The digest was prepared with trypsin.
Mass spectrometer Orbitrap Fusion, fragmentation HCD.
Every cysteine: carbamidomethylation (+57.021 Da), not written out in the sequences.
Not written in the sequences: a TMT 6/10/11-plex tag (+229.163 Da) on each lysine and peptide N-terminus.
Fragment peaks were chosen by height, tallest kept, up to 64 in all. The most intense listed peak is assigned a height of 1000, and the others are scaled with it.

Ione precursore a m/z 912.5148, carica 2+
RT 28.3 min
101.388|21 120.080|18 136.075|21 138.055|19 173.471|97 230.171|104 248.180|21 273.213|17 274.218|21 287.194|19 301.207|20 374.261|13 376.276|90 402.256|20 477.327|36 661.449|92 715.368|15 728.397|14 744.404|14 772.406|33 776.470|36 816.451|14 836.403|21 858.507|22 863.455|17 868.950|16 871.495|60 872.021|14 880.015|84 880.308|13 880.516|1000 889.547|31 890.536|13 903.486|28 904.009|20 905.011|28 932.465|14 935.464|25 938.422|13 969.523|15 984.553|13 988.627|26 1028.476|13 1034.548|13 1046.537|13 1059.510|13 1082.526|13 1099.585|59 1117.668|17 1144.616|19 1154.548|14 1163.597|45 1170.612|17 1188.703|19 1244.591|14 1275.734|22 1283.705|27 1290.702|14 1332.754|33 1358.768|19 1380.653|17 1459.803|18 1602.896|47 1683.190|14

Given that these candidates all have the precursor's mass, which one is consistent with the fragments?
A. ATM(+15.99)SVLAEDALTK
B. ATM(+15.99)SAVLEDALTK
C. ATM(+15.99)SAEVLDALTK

C, i.e. ATM(+15.99)SAEVLDALTK. Matched ions (b and y): 9 for A, 10 for B and 14 for C.

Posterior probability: 99%
Peak identities: 376.28 = y1, 477.33 = y2, 661.45 = y4, 776.47 = y5, 889.55 = y6, 988.63 = y7, 1117.67 = y8, 1188.70 = y9, 1275.73 = y10, 301.21 = b1, 402.26 = b2, 836.40 = b6, 935.46 = b7, 1163.60 = b9, 1358.77 = y11-CH4SO, 772.41 = b6-CH4SO, 984.55 = b8-CH4SO, 1099.59 = b9-CH4SO, 1283.71 = b11-CH4SO, 273.21 = a1, 374.26 = a2, 880.52 = precursor-CH4SO^2+, 904.01 = precursor-NH3^2+, 230.17 = intact tag